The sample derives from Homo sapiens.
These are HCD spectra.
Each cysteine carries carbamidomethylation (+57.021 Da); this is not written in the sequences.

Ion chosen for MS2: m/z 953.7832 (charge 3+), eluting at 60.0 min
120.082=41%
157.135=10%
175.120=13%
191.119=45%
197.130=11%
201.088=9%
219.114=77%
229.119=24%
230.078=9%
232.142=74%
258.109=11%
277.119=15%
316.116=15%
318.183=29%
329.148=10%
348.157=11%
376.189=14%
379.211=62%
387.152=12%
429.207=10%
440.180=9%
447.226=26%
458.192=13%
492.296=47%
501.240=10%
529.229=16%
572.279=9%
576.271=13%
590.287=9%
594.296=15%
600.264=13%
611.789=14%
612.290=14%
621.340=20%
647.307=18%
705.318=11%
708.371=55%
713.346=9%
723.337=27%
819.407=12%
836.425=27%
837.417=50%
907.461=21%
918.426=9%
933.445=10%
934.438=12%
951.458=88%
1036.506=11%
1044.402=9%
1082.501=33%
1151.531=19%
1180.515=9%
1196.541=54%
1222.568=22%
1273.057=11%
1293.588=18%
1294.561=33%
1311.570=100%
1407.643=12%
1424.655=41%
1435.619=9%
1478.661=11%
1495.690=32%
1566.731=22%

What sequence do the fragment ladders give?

Taking the precursor at m/z 953.7832 with its charge of 3+, we get a neutral mass of 2858.328 Da.

y ions: C-terminus first, starting mass water plus a proton (19.018):
y1 175.120: +156.102 = R
y2 232.142: +57.022 = G
y3 379.211: +147.069 = F
y4 492.296: +113.085 = L/I
y5 621.340: +129.044 = E
y6 708.371: +87.031 = S
y7 837.417: +129.046 = E
y8 951.458: +114.041 = N
y9 1082.501: +131.043 = M
y10 1196.541: +114.040 = N
y11 1311.570: +115.029 = D
y12 1424.655: +113.085 = L/I
y13 1495.690: +71.035 = A
y14 1566.731: +71.041 = A
From the last y ion up to MH+: 1292.60 = residues not identified by this step

From the N-terminus, the b series, with one proton (1.007) as its origin:
b2 219.114: +218.107 = a mass that would fit A + F
b3 318.183: +99.069 = V
b4 447.226: +129.043 = E
b5 594.296: +147.070 = F
b6 723.337: +129.041 = E
b7 836.425: +113.088 = L/I
b8 907.461: +71.036 = A
b9 1036.506: +129.045 = E
b10 1151.531: +115.025 = D
b11 1222.568: +71.037 = A

The complement of y 1566.731 lies 71.04 from b 1222.568: A

Together the steps give <218.107>VEFELAEDAAAALDNMNESELFGR, with each open stretch written as its mass. L is written for L/I.

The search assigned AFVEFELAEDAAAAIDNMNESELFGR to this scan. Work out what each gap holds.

AF accounts for the 218.107 gap (calc. 218.106).
The peptide's calculated mass is 2858.307 Da.

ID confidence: secure, 99%
Peaks accounted for: 175.120 y(1); 232.142 y(2); 379.211 y(3); 492.296 y(4); 621.340 y(5); 708.371 y(6); 837.417 y(7); 951.458 y(8); 1082.501 y(9); 1196.541 y(10); 1311.570 y(11); 1424.655 y(12); 1495.690 y(13); 1566.731 y(14); 219.114 b(2); 318.183 b(3); 447.226 b(4); 594.296 b(5); 723.337 b(6); 836.425 b(7); 907.461 b(8); 1036.506 b(9); 1151.531 b(10); 1222.568 b(11); 819.407 y(7)-H2O; 933.445 y(8)-H2O; 934.438 y(8)-NH3; 1478.661 y(13)-NH3; 191.119 a(2); 201.088 internal AE; 229.119 internal VE; 230.078 internal DN; 258.109 internal DAA; 277.119 internal EF; 316.116 internal AED; 329.148 internal DAAA; 376.189 internal FVE; 387.152 internal AEDA; 120.082 immonium F